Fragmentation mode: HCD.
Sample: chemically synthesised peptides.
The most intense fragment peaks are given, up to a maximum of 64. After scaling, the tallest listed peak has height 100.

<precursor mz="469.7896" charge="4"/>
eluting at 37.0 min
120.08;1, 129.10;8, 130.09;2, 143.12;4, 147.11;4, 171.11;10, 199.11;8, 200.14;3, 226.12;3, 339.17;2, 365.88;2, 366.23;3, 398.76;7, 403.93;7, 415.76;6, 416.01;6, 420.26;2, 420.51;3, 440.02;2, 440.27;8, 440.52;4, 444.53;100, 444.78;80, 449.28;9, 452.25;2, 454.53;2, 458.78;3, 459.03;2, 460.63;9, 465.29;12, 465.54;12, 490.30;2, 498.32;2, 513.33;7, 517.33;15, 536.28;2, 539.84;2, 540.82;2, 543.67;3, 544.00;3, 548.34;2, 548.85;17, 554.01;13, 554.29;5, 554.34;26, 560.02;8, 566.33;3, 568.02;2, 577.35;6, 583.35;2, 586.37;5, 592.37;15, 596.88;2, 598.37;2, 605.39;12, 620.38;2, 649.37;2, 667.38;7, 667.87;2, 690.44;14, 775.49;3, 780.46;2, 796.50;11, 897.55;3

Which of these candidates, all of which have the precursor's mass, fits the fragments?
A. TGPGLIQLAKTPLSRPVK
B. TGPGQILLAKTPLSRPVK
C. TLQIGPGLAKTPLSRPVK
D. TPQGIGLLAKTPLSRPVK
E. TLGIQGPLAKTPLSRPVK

The peptide is TPQGIGLLAKTPLSRPVK (D).

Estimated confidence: near certain, 99%
What each peak is: y1-H2O = 129.10, y1-NH3 = 130.09, y1 = 147.11, a2 = 171.11, b2 = 199.11, AK internal = 200.14, PQ internal = 226.12, y10+++ = 366.23, y7++ = 398.76, y11+++ = 403.93, y16++++ = 420.26, y16++++ isotope = 420.51, y8-H2O++ = 440.27, y17++++ = 444.53, y17++++ isotope = 444.78, y8++ = 449.28, y13+++ = 460.63, precursor-H2O++++ = 465.29, precursor-NH3++++ = 465.54, b10++ = 490.30, y14+++ = 498.32, y9++ = 513.33, y15+++ = 517.33, b6-H2O = 536.28, y10-H2O++ = 539.84, b11++ = 540.82, y10++ = 548.85, b6 = 554.29, y16+++ = 560.02, PQGIGL internal = 566.33, b17+++ = 577.35, y5 = 586.37, y17+++ = 592.37, y11-NH3++ = 596.88, y11++ = 605.39, b7-H2O = 649.37, b7 = 667.38, y13++ = 690.44, y15++ = 775.49, b8 = 780.46, y7 = 796.50, y8 = 897.55